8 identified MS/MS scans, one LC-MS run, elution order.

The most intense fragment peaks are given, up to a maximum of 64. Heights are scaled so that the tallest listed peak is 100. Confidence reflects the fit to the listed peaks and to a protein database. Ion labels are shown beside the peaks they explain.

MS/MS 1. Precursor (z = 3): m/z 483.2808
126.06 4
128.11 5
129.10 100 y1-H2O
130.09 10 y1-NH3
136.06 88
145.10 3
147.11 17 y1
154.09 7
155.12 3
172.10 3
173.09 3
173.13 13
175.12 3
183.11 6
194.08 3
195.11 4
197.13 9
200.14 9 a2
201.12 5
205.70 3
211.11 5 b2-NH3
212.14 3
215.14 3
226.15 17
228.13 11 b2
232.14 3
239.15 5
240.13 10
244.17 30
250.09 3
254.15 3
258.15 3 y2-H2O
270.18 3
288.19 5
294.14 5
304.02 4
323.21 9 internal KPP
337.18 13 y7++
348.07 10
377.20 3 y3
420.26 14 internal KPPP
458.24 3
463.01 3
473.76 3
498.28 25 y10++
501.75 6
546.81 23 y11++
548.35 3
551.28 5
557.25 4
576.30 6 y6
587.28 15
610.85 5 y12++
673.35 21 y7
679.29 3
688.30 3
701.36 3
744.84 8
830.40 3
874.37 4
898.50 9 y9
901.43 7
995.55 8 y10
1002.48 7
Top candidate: VQKPPPKPGAATEK (secure)
Precursor mass error: +0.8 ppm | Source protein: Histone H1.8 (H1-8, Q8IZA3)

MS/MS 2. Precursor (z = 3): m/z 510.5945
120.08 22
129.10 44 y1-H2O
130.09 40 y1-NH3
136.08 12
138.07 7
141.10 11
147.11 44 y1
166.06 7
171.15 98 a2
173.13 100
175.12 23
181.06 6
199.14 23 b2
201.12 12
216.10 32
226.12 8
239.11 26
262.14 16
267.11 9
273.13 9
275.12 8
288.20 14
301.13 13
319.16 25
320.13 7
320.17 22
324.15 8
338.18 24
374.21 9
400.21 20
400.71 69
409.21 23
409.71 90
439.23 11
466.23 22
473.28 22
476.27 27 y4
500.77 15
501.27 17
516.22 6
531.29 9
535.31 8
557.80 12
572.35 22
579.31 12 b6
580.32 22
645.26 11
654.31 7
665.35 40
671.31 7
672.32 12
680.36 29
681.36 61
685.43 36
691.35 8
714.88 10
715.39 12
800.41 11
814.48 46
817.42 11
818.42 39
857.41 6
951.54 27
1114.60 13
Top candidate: VVTAAHC[+57.0215]LDSLSEK (probable)
Precursor mass error: +4.0 ppm | Source protein: Ovochymase-1 (OVCH1, Q7RTY7)
Looks chimeric with: SLHTLFGDK (2+, m/z 509.27): b2 201.12, y2 262.14, y3 319.16, b3 338.18, b4 439.23, y4 466.23, y6 680.36, y7 817.42

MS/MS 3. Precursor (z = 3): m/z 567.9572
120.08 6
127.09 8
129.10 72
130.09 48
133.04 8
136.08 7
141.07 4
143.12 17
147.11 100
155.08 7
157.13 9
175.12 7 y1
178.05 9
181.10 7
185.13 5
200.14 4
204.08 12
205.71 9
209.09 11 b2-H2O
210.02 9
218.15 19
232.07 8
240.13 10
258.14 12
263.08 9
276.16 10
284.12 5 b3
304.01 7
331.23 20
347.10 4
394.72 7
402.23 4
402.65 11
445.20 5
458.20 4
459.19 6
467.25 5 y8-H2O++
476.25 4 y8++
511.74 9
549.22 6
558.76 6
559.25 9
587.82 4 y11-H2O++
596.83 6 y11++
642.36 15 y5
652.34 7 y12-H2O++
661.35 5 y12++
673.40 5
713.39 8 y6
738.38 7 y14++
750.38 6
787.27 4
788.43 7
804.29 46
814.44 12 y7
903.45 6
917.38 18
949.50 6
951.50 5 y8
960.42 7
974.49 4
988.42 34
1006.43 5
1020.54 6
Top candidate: EPGPEAGLHTAPLQER (probable)
Precursor mass error: +0.9 ppm | Source protein: Piwi-like protein 3 (PIWIL3, Q7Z3Z3)

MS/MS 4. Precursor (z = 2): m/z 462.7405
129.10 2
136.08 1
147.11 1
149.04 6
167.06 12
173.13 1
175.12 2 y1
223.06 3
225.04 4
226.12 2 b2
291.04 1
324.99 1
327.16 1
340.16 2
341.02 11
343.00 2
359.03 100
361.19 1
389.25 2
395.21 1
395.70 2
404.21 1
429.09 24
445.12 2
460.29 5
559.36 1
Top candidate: QPPC[+57.0215]LGPR (probable)
Precursor mass error: +1.9 ppm | Source protein: Glycolipid transfer protein domain-containing protein 2 (GLTPD2, A6NH11)

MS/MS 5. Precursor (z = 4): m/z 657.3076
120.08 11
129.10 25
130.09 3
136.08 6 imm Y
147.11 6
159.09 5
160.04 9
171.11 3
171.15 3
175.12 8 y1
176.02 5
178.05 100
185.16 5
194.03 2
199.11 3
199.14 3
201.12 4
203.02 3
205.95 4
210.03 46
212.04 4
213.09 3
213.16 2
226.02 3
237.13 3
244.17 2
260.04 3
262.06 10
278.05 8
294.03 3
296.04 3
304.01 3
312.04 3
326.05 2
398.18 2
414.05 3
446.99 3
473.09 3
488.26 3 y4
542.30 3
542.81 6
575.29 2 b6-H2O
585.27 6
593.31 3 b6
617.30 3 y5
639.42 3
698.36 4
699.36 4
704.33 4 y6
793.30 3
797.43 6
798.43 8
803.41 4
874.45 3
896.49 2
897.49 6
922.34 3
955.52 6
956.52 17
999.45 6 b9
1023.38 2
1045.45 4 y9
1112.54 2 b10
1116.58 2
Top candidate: EGGHIVYDQLPTPSSPDESENQAR (probable)
Precursor mass error: +2.7 ppm | Source protein: Arginase-2, mitochondrial (ARG2, P78540)

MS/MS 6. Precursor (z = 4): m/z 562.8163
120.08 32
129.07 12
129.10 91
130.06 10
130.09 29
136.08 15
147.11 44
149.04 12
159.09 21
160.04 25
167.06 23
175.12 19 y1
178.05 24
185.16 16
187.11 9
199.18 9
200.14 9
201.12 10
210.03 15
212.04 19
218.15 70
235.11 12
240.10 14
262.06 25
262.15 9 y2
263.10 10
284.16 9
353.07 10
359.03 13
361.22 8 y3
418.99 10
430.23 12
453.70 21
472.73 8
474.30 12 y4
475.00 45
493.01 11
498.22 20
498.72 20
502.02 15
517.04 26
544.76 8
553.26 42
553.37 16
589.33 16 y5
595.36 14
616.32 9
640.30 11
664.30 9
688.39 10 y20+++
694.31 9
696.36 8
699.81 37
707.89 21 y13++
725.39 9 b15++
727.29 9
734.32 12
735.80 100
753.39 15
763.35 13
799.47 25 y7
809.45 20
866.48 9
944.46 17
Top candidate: GQGRPGPLAPGPHQVPLDLVSR (probable)
Precursor mass error: +5.5 ppm | Source protein: Interleukin-17B (IL17B, Q9UHF5)

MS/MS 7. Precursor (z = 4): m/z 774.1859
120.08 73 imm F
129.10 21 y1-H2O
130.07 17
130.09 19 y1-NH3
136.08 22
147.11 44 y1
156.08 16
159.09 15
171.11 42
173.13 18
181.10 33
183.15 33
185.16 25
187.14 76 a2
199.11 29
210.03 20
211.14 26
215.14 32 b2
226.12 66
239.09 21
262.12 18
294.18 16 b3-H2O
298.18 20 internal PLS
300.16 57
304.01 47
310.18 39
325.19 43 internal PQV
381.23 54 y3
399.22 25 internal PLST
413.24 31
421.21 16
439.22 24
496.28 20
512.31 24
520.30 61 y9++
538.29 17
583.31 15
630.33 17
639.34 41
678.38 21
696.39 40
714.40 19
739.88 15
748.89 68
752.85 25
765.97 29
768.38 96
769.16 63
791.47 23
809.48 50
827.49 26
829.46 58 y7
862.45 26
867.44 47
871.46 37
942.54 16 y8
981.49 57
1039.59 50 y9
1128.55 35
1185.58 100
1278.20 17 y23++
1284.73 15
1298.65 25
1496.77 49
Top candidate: TLPQVFLTESLLRPSEGSVPLSTFLPHK (probable)
Precursor mass error: +7.6 ppm | Source protein: F-box/WD repeat-containing protein 12 (FBXW12, Q6X9E4)
Looks chimeric with: LGEIVTTIPTIGFNVETVEYK (3+, m/z 775.09): b2 171.11, b3 300.16, y2 310.18, b4 413.24, y3 439.22, b5 512.31, y4 538.29, y5 639.34, b7 714.40, y6 768.38, b8 827.49, y7 867.44, y8 981.49, y9 1128.55, y10 1185.58, y13 1496.77

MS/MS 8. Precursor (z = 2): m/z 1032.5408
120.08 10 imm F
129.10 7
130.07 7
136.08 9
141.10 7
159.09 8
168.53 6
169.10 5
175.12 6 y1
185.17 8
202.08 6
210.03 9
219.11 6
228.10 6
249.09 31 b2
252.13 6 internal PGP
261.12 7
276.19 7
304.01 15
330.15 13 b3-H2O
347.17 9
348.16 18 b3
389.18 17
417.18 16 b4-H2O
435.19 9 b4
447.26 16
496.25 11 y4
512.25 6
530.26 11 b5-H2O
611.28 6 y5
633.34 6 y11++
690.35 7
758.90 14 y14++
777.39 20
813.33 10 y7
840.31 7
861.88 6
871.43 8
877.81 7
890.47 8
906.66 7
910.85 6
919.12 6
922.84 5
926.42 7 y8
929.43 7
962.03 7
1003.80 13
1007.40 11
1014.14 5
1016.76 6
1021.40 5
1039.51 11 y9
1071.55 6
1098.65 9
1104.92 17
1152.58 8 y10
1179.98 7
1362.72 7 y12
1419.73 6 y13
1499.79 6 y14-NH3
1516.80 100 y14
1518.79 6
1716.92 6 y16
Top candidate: M[+15.9949]TVSLPGPILLLSDDSSFR (secure)
Precursor mass error: +3.0 ppm | Source protein: Zona pellucida sperm-binding protein 2 (ZP2, Q05996)

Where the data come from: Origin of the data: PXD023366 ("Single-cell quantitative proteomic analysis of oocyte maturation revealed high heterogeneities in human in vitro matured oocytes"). Sample origin: Homo sapiens. Single-cell label-free proteomics compared human oocytes at the germinal vesicle (immature) stage with metaphase II oocytes matured in vitro or in vivo, to describe protein changes during maturation and heterogeneity of in vitro matured oocytes. Several oocytes were often taken from the same donor. Experimental condition: material: oocyte (single cell); time: metaphase II; treatment: in vivo maturation. Proteins were cut into peptides with trypsin. Note that the data were acquired on Q Exactive HF with HCD fragmentation.